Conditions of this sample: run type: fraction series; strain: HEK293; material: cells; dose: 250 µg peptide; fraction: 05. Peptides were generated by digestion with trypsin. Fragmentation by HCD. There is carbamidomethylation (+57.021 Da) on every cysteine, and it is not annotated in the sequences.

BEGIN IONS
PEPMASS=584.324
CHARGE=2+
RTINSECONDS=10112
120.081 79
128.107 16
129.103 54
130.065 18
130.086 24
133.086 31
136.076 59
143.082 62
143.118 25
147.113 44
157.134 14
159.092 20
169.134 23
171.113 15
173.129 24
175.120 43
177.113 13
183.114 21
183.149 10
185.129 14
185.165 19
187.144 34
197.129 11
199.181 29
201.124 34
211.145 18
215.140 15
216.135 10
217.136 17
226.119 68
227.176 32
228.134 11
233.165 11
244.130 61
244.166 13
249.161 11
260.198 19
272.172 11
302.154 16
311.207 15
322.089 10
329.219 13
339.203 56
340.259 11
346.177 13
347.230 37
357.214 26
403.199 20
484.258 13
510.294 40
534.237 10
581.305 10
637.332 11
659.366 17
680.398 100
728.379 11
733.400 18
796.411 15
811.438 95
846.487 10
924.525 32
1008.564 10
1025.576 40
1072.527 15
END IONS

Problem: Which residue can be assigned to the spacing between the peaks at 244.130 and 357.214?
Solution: The gap equals 113.084 and corresponds to leucine or isoleucine (L/I), which has a residue mass of 113.084.

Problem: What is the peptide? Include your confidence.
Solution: [Carbamyl]-VTIMGIYSIK (99%)

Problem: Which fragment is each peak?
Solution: 680.398 is y_6+; 811.438 is y_7+; 226.119 is b_2-H2O+; 143.082 is b_1+; 244.130 is b_2+; 136.076 is Y immonium; 339.203 is b_3-H2O+; 129.103 is y_1-H2O+; 147.113 is y_1+; 510.294 is y_4+; 1025.576 is y_9+; 347.230 is y_3+; 187.144 is internal-TI-CO; 201.124 is internal-SI; 924.525 is y_8+; 357.214 is b_3+; 143.118 is internal-GI-CO; 130.086 is y_1-NH3+; 173.129 is internal-SI-CO; 183.114 is internal-SI-H2O; 403.199 is internal-TIMG; 260.198 is y_2+; 302.154 is internal-IMG; 171.113 is internal-GI; 215.140 is internal-TI; 329.219 is a_3+; 197.129 is internal-TI-H2O; 216.135 is a_2+

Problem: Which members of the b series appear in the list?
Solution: b1, b2 and b3.

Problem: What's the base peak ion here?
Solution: Identity of m/z 680.398: y_6+ - the last 6 residues (GIYSIK), charge 1+.

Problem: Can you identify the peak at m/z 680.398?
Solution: At m/z 680.398: y_6+, corresponding to the last 6 residues (GIYSIK), charge 1+.

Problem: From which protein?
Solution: DNA replication licensing factor MCM5 (MCM5, P33992), residues 263 to 272.